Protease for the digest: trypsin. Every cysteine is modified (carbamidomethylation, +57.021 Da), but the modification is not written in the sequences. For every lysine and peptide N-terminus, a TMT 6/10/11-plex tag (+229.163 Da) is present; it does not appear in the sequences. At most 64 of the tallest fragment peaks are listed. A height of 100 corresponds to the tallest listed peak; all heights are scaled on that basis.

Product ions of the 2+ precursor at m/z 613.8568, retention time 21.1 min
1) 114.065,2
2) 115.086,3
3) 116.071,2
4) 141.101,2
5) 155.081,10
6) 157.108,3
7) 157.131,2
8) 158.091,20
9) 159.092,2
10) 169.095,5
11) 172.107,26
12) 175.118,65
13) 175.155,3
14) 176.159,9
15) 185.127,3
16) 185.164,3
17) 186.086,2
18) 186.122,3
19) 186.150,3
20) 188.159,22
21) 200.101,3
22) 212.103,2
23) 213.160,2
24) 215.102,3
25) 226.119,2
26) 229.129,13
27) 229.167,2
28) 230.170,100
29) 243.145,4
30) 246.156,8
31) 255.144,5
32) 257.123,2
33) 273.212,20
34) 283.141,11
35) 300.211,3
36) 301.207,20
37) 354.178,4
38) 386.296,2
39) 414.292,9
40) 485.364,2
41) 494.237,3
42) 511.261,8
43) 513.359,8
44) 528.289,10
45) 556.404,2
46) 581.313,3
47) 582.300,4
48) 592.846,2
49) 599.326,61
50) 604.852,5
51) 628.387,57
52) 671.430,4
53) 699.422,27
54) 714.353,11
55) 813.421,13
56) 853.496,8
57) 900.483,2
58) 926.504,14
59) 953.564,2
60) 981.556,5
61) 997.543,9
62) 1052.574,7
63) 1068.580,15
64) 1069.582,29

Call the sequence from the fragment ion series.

The precursor ion (m/z 613.8568, charge 2+) has a neutral mass of 1225.699 Da.

Stepping through the y ions from the C-terminus, beginning from water plus a proton (19.018):
y1 175.118: +156.100 = R
y2 246.156: +71.038 = A
y? 528.289: +282.133 = a gap (residues unknown)
y? 599.326: +71.037 = A
y? 714.353: +115.027 = D
y? 813.421: +99.068 = V
y? 926.504: +113.083 = L/I
From the final y ion to the whole peptide (MH+): 300.20 = A with the terminal +229.16

The b ladder begins at 1.007 (a proton) and is read from the N-terminus:
b1 301.207: +300.200 = A with the terminal +229.16
b2 414.292: +113.085 = L/I
b3 513.359: +99.067 = V
b4 628.387: +115.028 = D
b5 699.422: +71.035 = A
b7 853.496: +154.074 = a gap (could be G + P, in either order)
b8 981.556: +128.060 = Q
Remaining mass between the last b ion and MH+ - H2O: 227.14 = a gap (could be A + R, or L/I + N, or Q + V, in either order)

The steps fix ALVDA[gap 154.074]QAR, where a mass stands for residues that they leave open. I and L are not distinguished.

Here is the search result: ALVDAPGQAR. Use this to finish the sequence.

154.074 Da is PG, whose residues add up to 154.074.
Its calculated mass is 1225.698 Da, and the precursor gives 1225.699.

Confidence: confident
Fragment annotation:
230.170 cleaved tag
175.118 y1
599.326 y6
628.387 b4
699.422 b5
172.107 internal QA-CO
301.207 b1
273.212 a1
158.091 y1-NH3
926.504 y9
229.129 y2-NH3
813.421 y8
714.353 y7
283.141 internal PGQ
528.289 y5
155.081 internal PG
414.292 b2
853.496 b7
246.156 y2
513.359 b3
511.261 y5-NH3
169.095 internal AP
981.556 b8
604.852 parent-H2O(2+)
582.300 y6-NH3
671.430 a5
354.178 internal APGQ
185.164 internal LV-CO
200.101 internal QA
157.108 y1-H2O
215.102 internal VD
386.296 a2
159.092 y1-NH3 iso1
226.119 internal APG
141.101 internal AP-CO
257.123 internal GQA
953.564 a8
186.086 internal GQ
485.364 a3
213.160 internal LV